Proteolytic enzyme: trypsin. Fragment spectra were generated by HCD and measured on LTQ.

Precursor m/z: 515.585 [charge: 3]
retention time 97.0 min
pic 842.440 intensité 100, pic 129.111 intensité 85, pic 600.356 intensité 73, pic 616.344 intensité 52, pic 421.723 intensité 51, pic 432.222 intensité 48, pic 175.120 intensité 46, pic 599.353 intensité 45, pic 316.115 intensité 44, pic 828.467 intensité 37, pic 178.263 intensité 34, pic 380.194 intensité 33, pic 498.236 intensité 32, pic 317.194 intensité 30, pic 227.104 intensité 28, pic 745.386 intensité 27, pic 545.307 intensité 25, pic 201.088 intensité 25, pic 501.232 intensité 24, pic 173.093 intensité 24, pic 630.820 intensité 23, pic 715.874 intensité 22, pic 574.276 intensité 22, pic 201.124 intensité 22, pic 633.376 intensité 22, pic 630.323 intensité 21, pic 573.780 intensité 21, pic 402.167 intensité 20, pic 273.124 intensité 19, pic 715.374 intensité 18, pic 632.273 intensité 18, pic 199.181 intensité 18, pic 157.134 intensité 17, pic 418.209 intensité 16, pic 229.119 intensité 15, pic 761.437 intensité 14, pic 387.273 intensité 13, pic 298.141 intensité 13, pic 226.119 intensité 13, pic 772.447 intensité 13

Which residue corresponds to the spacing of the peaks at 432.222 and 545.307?
Here the gap is 113.085, a match for leucine or isoleucine (L/I) with its residue mass of 113.084.

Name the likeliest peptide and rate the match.
- TDGVQMAPEAIDAAR (confidence 0.99)

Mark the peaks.
175.12 [y1], 298.14 [int(APE)], 317.19 [y3], 421.72 [y8++], 432.22 [y4], 501.23 [b5], 545.31 [y5], 616.34 [y6], 632.27 [b6], 745.39 [y7], 842.44 [y8]

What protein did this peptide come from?
DNA topoisomerase 1 (topA, Q2K9P9), residues 306 to 320.

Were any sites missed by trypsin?
Zero missed sites.

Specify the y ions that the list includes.
y1, y3, y4, y5, y6, y7 and y8.

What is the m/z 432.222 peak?
You are looking at y4 at m/z 432.222, which corresponds to the last 4 residues (DAAR), charge 1+.